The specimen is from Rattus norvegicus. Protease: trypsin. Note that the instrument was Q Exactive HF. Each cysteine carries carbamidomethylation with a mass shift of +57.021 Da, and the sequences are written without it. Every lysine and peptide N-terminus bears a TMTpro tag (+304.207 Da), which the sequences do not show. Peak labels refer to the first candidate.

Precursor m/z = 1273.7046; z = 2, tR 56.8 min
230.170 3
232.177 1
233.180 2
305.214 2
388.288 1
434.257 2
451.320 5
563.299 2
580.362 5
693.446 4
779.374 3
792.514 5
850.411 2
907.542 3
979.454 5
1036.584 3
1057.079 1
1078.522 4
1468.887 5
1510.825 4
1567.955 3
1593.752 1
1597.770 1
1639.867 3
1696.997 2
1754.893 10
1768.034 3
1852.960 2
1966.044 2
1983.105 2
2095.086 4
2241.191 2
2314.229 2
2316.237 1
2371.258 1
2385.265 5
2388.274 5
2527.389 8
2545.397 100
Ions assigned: y1 451.320; y2 580.362; y3 693.446; y4 792.514; y5 907.542; y6 1036.584; y7 1468.887; y8 1567.955; y9 1696.997; y10 1768.034; y13²⁺ 1057.079; b1 434.257; b2 563.299; b4 779.374; b5 850.411; b6 979.454; b7 1078.522; b8 1510.825; b9 1639.867; b10 1754.893; cleaved tag 305.214
Shortlist:
* EESEAEVKEDVIEK, probability 99%
Mods: only the fixed ones
Mass error: +0.1 ppm
Share of listed intensity explained: 34%
Bond coverage: 12 of 13
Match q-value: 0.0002
Residues whose order the peaks leave open: S3-E4